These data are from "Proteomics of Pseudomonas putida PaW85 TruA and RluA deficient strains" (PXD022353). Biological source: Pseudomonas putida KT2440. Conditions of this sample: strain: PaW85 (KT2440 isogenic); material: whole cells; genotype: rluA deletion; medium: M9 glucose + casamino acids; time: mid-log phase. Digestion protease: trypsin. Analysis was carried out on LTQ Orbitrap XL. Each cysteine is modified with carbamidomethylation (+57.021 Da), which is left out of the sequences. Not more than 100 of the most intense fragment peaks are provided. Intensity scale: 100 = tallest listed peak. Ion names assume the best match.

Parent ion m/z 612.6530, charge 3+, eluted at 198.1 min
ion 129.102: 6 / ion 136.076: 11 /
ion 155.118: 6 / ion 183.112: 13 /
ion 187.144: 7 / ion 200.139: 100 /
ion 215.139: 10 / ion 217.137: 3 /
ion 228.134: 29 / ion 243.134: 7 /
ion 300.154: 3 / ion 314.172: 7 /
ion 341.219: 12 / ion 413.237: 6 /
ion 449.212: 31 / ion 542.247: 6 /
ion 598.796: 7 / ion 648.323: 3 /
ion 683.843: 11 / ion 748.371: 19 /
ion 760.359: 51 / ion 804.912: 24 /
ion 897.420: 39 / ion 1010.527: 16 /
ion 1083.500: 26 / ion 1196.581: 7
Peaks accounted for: y_8+ = 760.359 | y_9+ +H = 897.420 | y_9++ = 449.212 | y_10+ +W = 1083.500 | y_10++ = 542.247 | y_11+ +L = 1196.581 | y_11++ = 598.796 | y_12++ +V = 648.323 | y_13++ +A = 683.843 | y_14++ +E = 748.371 | y_15++ +L = 804.912 | b_2+ +NL = 228.134 | b_3+ +L = 341.219 | a_2+ = 200.139 | int LE-CO = 215.139 | int LE = 243.134 | int EAV = 300.154 | int LEA = 314.172 | int LEAV = 413.237
Peptide candidates:
#1 NLLEAVLWHGGEAEAAR: 99%
Mods: none | Elemental formula: C81H126N24O25 | Theoretical neutral mass: 1834.9326 Da | Precursor error: +2.5 ppm | Bonds covered: 8 of 16 | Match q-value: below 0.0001 | Protein: Cytochrome c domain-containing protein (PP_0910, Q88PE0) | Residues: 438-454 | Species: Pseudomonas putida